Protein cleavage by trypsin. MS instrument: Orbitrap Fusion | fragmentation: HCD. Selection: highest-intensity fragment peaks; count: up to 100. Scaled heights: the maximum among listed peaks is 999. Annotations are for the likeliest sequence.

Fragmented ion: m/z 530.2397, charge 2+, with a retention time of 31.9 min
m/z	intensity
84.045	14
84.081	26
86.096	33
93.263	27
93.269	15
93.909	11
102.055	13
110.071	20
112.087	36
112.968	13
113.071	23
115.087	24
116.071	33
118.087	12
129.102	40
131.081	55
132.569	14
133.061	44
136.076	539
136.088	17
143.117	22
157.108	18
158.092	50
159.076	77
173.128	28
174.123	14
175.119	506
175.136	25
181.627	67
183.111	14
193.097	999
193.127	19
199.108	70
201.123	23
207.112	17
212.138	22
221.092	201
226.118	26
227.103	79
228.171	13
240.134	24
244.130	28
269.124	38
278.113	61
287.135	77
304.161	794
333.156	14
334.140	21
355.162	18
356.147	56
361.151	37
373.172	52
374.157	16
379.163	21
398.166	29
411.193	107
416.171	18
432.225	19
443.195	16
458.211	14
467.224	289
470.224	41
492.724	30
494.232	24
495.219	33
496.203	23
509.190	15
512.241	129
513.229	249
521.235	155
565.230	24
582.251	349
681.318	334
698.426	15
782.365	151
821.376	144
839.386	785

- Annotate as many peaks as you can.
  84.045	E-H2O immonium
102.055	E immonium
112.087	R-NH3 immonium
131.081	GT-CO internal
136.076	Y immonium
157.108	y1-H2O
158.092	y1-NH3
159.076	GT internal
173.128	TV-CO internal
175.119	y1
183.111	TV-H2O internal
193.097	a2
201.123	TV internal
221.092	b2
278.113	b3
287.135	y2-NH3
304.161	y2
361.151	b4-H2O
373.172	GTVD internal
379.163	b4
411.193	y7-H2O^2+
467.224	y3
492.724	y8-H2O^2+
521.235	precursor-H2O^2+
565.230	y4-NH3
582.251	y4
681.318	y5
782.365	y6
821.376	y7-H2O
839.386	y7

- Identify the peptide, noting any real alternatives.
  1. GYGTVDYER, probability 99%

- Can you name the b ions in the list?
  b2, b3 and b4.

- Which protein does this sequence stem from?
  Pentatricopeptide repeat-containing protein At1g02150 (At1g02150, Q8LPS6), residues 52 to 60; number of other genes with the same peptide: 2.

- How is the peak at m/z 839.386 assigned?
  m/z 839.386 is assigned as y7, that is, the last 7 residues (GTVDYER), charge 1+.